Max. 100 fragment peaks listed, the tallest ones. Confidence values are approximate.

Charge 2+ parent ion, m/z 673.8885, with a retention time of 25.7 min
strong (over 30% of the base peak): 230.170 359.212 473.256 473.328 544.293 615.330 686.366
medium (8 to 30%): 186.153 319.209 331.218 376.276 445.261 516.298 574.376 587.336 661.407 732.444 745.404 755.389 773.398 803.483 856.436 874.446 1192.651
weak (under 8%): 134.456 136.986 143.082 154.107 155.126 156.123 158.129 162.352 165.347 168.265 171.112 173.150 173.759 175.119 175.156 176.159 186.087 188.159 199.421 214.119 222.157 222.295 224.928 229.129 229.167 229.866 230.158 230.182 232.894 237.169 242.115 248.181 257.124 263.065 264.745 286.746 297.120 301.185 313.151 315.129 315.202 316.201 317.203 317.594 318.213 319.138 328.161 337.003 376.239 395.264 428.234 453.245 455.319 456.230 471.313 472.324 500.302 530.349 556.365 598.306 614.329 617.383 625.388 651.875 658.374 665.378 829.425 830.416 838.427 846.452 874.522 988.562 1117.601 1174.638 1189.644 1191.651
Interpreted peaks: 143.082: internal AA, 186.087: internal NA, 214.119: internal AAA, 230.170: cleaved tag, 257.124: internal NAA, 328.161: internal NAAA, 331.218: a1, 359.212: b1, 376.276: y1, 445.261: a2, 455.319: y2-H2O, 456.230: b2-NH3, 473.256: b2, 473.328: y2, 516.298: a3, 544.293: b3, 556.365: y3-H2O, 574.376: y3, 587.336: a4, 598.306: b4-NH3, 615.330: b4, 658.374: a5, 661.407: y4, 665.378: parent-NH3^2, 686.366: b5, 732.444: y5, 745.404: a6, 755.389: b6-H2O, 773.398: b6, 803.483: y6, 846.452: a7, 856.436: b7-H2O, 874.446: b7, 874.522: y7, 988.562: y8
Ranking:
1. [TMT6plex]-ENAAASTPK[TMT6plex] (near certain)
Mods: a TMT 6/10/11-plex tag on the N-terminus and a TMT 6/10/11-plex tag on K9 | Formula: C52[13C]8H101N13[15N]2O19 | Intensity explained: 78% | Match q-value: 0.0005 | Protein's organism: Pisum sativum

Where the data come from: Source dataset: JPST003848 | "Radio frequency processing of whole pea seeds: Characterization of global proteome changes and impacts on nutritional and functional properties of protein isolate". The sample was prepared from Lathyrus oleraceus subsp. oleraceus. Experimental condition: material: seed protein isolate. The digestion used trypsin. Spectra were acquired by HCD fragmentation; the instrument was Q Exactive.